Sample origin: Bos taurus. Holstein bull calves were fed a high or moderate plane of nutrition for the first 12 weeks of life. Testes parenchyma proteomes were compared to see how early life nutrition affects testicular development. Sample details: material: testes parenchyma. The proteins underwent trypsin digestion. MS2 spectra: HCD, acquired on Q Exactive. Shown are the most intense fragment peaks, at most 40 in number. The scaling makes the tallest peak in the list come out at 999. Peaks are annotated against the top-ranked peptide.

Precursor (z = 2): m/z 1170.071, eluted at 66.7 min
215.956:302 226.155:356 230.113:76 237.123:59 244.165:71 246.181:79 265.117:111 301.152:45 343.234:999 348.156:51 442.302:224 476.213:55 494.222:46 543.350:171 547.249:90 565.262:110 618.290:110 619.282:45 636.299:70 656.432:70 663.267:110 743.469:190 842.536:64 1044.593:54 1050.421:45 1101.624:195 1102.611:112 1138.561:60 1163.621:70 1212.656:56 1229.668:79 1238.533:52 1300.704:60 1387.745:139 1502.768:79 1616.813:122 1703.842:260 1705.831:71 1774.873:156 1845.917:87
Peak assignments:
- 246.181: y2 +KV
- 343.234: y3 +P
- 442.302: y4 +V
- 543.350: y5 +T
- 656.432: y6 +L
- 743.469: y7 +S
- 842.536: y8 +V
- 1044.593: y10 +SD
- 1101.624: y11 +G
- 1229.668: y12 +Q
- 1300.704: y13 +A
- 1387.745: y14 +S
- 1502.768: y15 +D
- 1616.813: y16 +N
- 1703.842: y17 +S
- 1774.873: y18 +A
- 1845.917: y19 +A
- 265.117: b2 +TY
- 494.222: b4 +TQ
- 565.262: b5 +A
- 636.299: b6 +A
- 1238.533: b12
- 1212.656: y12-NH3
- 348.156: b3-H2O
- 476.213: b4-H2O
- 547.249: b5-H2O
- 618.290: b6-H2O
- 619.282: b6-NH3
- 237.123: a2
- 226.155: int(PK)
- 230.113: int(TQ)
- 301.152: int(TQA)
Leading candidate: TYTQAASNDSAQGSDVSLTVPKV, 99%
Modified residues: none
Theoretical neutral mass: 2338.1288 Da
Backbone bonds with an ion: 18 of 22
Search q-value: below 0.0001